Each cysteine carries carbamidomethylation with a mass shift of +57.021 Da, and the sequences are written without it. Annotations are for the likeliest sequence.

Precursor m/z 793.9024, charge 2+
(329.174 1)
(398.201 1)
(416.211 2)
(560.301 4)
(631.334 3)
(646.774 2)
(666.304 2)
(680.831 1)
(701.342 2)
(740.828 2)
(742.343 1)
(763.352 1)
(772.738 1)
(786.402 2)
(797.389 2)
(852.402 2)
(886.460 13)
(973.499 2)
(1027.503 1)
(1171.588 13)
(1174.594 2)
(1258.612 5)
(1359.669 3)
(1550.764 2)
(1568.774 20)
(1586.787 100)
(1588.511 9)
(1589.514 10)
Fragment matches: 560.301 y6 | 631.334 y7 | 886.460 y10 | 973.499 y11 | 1171.588 y13 | 1258.612 y14 | 1359.669 y15 | 416.211 b4 | 701.342 b7 | 1027.503 b11 | 398.201 b4-H2O | 852.402 b9-NH3 | 1586.787 p
Suggested sequence: QVTSPTSPASAPSGATK (0.90)
Precursor mass error: -2.8 ppm
Intensity explained: 72%
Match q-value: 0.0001
Species: Periconia digitata
Measured neutral mass: 1585.790 Da
Order not shown by the fragments: Q1-V2, P5-T6, P8-S10, P12-K17

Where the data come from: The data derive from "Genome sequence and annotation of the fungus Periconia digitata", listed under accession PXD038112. Sample organism: Periconia digitata. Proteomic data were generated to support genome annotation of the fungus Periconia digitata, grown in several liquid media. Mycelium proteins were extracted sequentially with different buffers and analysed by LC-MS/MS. Sample details: strain: Y3 (CNCM I-4278); material: mycelium. Digestion: trypsin. These spectra were measured on timsTOF Pro.